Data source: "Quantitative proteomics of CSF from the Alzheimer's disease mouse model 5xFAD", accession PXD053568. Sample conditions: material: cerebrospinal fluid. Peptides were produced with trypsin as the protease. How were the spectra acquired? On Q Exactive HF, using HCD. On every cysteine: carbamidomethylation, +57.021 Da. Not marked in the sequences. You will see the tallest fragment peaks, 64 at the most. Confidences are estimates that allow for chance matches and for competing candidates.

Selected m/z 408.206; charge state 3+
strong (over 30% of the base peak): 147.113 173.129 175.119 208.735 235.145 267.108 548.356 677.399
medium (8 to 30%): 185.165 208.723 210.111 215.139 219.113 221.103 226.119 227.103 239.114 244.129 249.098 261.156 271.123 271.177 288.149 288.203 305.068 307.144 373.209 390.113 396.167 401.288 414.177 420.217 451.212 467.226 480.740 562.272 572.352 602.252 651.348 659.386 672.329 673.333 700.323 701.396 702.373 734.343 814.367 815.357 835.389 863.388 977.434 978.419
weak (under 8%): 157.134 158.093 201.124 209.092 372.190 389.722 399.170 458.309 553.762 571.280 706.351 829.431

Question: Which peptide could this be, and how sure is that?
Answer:
1. VYMRPWENK (99%)

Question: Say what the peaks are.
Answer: y1+ 147.113, a2+ 235.145, y2-NH3+ 244.129, y2+ 261.156, y3-H2O+ 372.190, y7++ 480.740, y8-NH3++ 553.762, y8++ 562.272, y5+ 673.333, y6+ 829.431

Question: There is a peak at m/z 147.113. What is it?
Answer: The ion y1+ gives the peak at m/z 147.113; it corresponds to the last residue (K), charge 1+.

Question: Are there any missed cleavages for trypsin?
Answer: Missed cleavages: none.